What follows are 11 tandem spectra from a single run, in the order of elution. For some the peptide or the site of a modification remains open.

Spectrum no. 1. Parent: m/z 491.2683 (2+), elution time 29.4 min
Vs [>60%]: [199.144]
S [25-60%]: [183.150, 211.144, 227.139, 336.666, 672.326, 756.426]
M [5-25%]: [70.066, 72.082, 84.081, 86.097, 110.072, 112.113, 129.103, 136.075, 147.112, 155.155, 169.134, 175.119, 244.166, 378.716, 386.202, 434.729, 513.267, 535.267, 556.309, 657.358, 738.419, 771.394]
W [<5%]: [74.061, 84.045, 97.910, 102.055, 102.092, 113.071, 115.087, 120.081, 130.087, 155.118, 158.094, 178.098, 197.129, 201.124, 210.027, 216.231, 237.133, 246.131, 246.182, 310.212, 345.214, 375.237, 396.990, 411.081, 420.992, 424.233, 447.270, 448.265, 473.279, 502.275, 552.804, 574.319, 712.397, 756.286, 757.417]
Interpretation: [Delta:H(2)C(2)]-IAVHC[Carbamidomethyl]TVR, about even
Labelled peaks: imm V at 72.082 | imm T at 74.061 | imm L/I at 86.097 | imm H at 110.072 | a1 at 112.113 | y1-NH3 at 158.094 | y1 at 175.119 | a2 at 183.150 | internal-TV at 201.124 | b2 at 211.144 | internal-VH at 237.133 | b3 at 310.212 | y5²⁺ at 336.666 | y3 at 375.237 | y6²⁺ at 386.202 | b4 at 447.270 | y4 at 535.267 | y5 at 672.326 | y6 at 771.394

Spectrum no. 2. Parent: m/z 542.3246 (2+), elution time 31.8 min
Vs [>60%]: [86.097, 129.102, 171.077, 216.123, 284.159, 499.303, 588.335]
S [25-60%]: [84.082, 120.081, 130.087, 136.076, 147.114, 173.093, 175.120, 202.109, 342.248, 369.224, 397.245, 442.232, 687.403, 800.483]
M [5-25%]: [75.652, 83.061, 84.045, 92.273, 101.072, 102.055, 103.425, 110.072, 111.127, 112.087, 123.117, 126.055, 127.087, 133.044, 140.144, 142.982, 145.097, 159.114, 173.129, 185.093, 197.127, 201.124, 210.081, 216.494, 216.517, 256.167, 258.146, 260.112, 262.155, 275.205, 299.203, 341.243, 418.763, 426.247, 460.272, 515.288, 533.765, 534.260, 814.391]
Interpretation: [Delta:H(2)C(2)]-SGILVPSEKK, about even
Labelled peaks: imm E-H2O at 84.045 | imm K-NH3 at 84.082 | imm L/I at 86.097 | imm E at 102.055 | y1-H2O at 129.102 | y1-NH3 at 130.087 | y1 at 147.114 | b2 at 171.077 | a3 at 256.167 | y2 at 275.205 | b3 at 284.159 | b4 at 397.245 | internal-PSEK at 442.232 | b9-H2O²⁺ at 460.272 | y5 at 588.335 | y6 at 687.403 | y7 at 800.483

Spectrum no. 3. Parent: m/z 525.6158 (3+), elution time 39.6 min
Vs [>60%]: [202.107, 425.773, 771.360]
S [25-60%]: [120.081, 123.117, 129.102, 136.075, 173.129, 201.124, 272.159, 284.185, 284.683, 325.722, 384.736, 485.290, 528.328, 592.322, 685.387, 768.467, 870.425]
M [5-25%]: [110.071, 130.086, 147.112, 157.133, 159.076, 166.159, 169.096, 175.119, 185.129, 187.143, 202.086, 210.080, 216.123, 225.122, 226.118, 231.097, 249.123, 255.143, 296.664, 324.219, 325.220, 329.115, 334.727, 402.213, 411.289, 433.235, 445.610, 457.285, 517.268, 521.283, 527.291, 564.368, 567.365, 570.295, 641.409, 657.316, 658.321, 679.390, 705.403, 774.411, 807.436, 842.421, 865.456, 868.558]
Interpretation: [Acetyl]-REELSNVLAAM[Oxidation]RK, about even
Labelled peaks: y1-H2O at 129.102 | y1-NH3 at 130.086 | y1 at 147.112 | y5²⁺ at 296.664 | y4-CH4SO at 457.285 | y4 at 521.283 | y5 at 592.322 | y6-CH4SO at 641.409 | b5 at 657.316 | y6 at 705.403 | b6 at 771.360 | b7 at 870.425

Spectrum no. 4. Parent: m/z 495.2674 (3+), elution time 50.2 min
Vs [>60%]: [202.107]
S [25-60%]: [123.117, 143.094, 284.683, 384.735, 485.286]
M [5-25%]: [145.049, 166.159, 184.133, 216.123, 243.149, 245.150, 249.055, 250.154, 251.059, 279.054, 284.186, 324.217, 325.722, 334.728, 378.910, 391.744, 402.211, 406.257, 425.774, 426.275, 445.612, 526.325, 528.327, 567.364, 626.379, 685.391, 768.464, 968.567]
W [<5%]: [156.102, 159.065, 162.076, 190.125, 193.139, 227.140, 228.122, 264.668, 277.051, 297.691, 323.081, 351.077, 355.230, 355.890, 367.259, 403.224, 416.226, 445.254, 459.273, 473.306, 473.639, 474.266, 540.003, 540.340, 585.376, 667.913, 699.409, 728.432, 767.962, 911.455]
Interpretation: [Acetyl]-DLDRIAGQVAAANK, less likely
Labelled peaks: y4 at 403.224 | y5 at 474.266 | b8 at 911.455

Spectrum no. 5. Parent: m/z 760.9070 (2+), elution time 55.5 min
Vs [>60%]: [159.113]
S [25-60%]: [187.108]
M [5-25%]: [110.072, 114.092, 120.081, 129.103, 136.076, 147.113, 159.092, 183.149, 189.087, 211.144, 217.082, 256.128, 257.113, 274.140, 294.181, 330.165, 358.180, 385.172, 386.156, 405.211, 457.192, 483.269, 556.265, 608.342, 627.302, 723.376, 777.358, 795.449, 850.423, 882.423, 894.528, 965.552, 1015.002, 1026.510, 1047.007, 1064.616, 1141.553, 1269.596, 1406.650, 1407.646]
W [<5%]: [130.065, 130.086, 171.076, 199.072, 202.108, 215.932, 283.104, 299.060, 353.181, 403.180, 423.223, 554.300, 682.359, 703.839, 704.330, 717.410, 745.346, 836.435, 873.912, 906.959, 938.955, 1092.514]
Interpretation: [Acetyl]-VDEAVAVLQAHQAK, highly likely
Elemental formula: C66H109N19O22; Theoretical neutral mass: 1519.7995 Da
Labelled peaks: imm H at 110.072 | a1 at 114.092 | y1-H2O at 129.103 | y1-NH3 at 130.086 | y1 at 147.113 | b2 at 257.113 | b3 at 386.156 | b4 at 457.192 | y4 at 483.269 | y5 at 554.300 | b5 at 556.265 | b6 at 627.302 | y6 at 682.359 | y7 at 795.449 | y8 at 894.528 | y9 at 965.552 | y10 at 1064.616

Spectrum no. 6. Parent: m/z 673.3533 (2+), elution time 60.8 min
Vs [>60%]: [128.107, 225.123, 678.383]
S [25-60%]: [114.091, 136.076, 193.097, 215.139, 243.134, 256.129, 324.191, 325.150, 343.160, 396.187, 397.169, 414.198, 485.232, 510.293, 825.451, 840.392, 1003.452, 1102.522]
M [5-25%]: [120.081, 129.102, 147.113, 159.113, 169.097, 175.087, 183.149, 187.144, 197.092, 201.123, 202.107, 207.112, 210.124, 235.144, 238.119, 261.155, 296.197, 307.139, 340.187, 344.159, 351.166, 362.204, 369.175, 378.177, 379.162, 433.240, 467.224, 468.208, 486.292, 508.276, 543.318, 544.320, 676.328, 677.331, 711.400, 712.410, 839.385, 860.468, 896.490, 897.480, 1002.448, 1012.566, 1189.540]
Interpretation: [Acetyl]-LSNGADILFEPK, less likely
Labelled peaks: imm F at 120.081 | a1 at 128.107 | y1-H2O at 129.102 | y1 at 147.113 | a2 at 215.139 | b2-H2O at 225.123 | b2 at 243.134 | b4-H2O at 396.187 | b4-NH3 at 397.169 | b4 at 414.198 | b5-H2O at 467.224 | b5-NH3 at 468.208 | b5 at 485.232

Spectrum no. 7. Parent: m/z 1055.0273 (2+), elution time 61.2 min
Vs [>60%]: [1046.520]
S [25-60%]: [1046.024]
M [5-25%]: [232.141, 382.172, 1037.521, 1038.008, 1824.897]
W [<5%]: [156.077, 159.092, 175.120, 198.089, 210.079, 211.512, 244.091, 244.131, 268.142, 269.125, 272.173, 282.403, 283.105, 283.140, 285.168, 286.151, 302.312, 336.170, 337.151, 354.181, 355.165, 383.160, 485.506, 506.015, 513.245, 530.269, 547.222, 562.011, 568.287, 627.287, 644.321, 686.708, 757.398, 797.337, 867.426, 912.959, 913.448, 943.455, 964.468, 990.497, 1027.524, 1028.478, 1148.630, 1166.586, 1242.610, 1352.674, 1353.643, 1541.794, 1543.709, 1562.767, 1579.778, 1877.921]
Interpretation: QRPGQ[Deamidated]GLEWIGEINPSNGR, highly likely
Elemental formula: C90H141N29O30; Theoretical neutral mass: 2108.0399 Da
Labelled peaks: imm W at 159.092 | y1 at 175.120 | y2 at 232.141 | internal-GQ[Deamidated]G at 244.091 | b2-NH3 at 268.142 | b2 at 285.168 | y5-NH3 at 513.245 | y5 at 530.269 | b5 at 568.287 | y6-NH3 at 627.287 | y6 at 644.321 | y7 at 757.398 | b8 at 867.426 | y17²⁺ at 912.959 | y9 at 943.455 | precursor-H2O²⁺ at 1046.024 | precursor-NH3²⁺ at 1046.520 | b10 at 1166.586 | y11 at 1242.610 | b12 at 1352.674 | y12-H2O at 1353.643 | y14 at 1541.794 | b14-NH3 at 1562.767 | b14 at 1579.778 | y17 at 1824.897 | b17 at 1877.921

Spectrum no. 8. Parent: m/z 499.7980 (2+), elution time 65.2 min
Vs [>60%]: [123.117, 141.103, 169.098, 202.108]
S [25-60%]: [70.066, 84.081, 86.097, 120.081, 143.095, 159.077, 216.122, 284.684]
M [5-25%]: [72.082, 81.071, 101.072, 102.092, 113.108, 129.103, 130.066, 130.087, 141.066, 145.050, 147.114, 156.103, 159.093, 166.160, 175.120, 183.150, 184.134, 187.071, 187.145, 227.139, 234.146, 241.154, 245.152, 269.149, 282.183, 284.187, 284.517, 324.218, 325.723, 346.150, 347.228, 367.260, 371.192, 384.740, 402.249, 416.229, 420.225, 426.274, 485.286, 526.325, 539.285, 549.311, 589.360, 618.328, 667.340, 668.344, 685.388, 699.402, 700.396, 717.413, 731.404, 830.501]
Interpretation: [Delta:H(2)C(2)]-AALQELLSK, highly likely
Theoretical neutral mass: 997.5808 Da
Labelled peaks: a1 at 70.066 | imm K-NH3 at 84.081 | imm L/I at 86.097 | imm Q at 101.072 | y1-H2O at 129.103 | y1-NH3 at 130.087 | a2 at 141.103 | y1 at 147.114 | b2 at 169.098 | y2 at 234.146 | b3 at 282.183 | y3 at 347.228 | internal-LQE at 371.192 | b5 at 539.285 | y5 at 589.360 | y6-H2O at 699.402 | y6-NH3 at 700.396 | y6 at 717.413 | y7 at 830.501

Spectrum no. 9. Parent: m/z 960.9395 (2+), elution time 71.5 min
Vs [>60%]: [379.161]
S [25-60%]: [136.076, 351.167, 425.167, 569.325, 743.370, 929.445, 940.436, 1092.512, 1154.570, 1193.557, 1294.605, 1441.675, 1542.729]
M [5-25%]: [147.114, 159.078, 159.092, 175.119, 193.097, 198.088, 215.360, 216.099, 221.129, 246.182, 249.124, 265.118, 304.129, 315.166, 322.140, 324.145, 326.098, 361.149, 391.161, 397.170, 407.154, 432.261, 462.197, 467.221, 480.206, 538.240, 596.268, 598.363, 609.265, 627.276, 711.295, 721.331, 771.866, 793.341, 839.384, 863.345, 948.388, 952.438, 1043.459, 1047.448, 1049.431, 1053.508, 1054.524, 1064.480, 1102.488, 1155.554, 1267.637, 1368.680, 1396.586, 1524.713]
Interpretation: ASGYTFTSYWM[Carbamidomethyl]HWVK, more likely than not
Labelled peaks: imm Y at 136.076 | y1 at 147.114 | b2 at 159.078 | imm W at 159.092 | b3-H2O at 198.088 | b3 at 216.099 | internal-TF-CO at 221.129 | y2 at 246.182 | internal-TF at 249.124 | internal-YT at 265.118 | internal-GYT-H2O at 304.129 | internal-GYT at 322.140 | internal-HW at 324.145 | a4 at 351.167 | b4-H2O at 361.149 | b4 at 379.161 | y3 at 432.261 | b5-H2O at 462.197 | b5 at 480.206 | y4 at 569.325 | b6-H2O at 609.265 | b6 at 627.276 | y10²⁺ at 721.331 | y11²⁺ at 771.866 | precursor-NH3²⁺ at 952.438 | y8 at 1193.557 | y9 at 1294.605 | y10 at 1441.675 | y11-H2O at 1524.713 | y11 at 1542.729

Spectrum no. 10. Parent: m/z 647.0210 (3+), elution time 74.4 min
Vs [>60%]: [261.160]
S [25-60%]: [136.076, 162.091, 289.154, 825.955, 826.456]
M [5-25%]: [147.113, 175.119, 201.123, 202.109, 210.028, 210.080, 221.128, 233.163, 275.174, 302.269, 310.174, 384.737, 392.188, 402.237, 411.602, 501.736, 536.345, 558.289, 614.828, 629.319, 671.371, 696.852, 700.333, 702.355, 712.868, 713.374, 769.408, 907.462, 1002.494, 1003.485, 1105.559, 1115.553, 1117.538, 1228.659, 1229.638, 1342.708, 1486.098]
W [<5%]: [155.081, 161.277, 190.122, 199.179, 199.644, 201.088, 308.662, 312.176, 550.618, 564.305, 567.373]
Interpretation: [Delta:H(2)C(2)]-VYLLYRPGHYDILYK, more likely than not
Labelled peaks: imm Y at 136.076 | y1 at 147.113 | internal-PG at 155.081 | a2 at 261.160 | b2 at 289.154 | y2 at 310.174 | b3 at 402.237 | y4 at 536.345 | b11²⁺ at 702.355 | y11²⁺ at 712.868 | y11²⁺ iso1 at 713.374 | y12²⁺ at 769.408 | y13²⁺ at 825.955 | y13²⁺ iso1 at 826.456 | y9 at 1105.559

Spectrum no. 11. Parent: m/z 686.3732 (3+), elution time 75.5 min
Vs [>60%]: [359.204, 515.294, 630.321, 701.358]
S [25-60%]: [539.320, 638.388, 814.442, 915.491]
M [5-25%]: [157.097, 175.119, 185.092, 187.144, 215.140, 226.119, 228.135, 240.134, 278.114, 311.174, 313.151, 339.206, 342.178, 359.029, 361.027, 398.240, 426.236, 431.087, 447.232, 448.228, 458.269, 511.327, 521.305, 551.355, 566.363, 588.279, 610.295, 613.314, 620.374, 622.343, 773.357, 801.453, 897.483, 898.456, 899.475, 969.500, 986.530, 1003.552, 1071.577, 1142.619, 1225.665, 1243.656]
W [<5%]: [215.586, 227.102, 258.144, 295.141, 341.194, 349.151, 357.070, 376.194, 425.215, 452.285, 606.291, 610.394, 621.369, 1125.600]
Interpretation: SPQLLVYNAK[Formyl]TLADGVPSR, highly likely
Elemental formula: C91H149N25O29; Theoretical neutral mass: 2056.0953 Da
Labelled peaks: a2 at 157.097 | y1 at 175.119 | b2 at 185.092 | internal-TL-CO at 187.144 | internal-TL at 215.140 | internal-PQ at 226.119 | internal-AK[Formyl] at 228.135 | internal-K[Formyl]T-H2O at 240.134 | internal-K[Formyl]T at 258.144 | internal-YN at 278.114 | b3-H2O at 295.141 | b3 at 313.151 | internal-PQL at 339.206 | y3-H2O at 341.194 | y3-NH3 at 342.178 | internal-YNA at 349.151 | y3 at 359.204 | a4 at 398.240 | b4 at 426.236 | internal-PQLL at 452.285 | y4 at 458.269 | a5 at 511.327 | y5 at 515.294 | b5-H2O at 521.305 | b5 at 539.320 | internal-PQLLV at 551.355 | a6 at 610.394 | b6-H2O at 620.374 | b11²⁺ at 622.343 | y6 at 630.321 | b6 at 638.388 | y7 at 701.358 | b7 at 801.453 | y8 at 814.442 | b8-H2O at 897.483 | b8-NH3 at 898.456 | b8 at 915.491 | b9-NH3 at 969.500 | b9 at 986.530 | y10 at 1071.577 | b10-NH3 at 1125.600 | b10 at 1142.619 | b11-H2O at 1225.665 | b11 at 1243.656

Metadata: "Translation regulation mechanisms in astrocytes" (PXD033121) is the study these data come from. Sample origin: Mus musculus. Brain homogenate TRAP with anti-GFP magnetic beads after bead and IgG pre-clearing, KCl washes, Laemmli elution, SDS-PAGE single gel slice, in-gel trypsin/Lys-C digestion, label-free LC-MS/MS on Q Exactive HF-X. Enzyme: trypsin. Method used for fragmentation: HCD.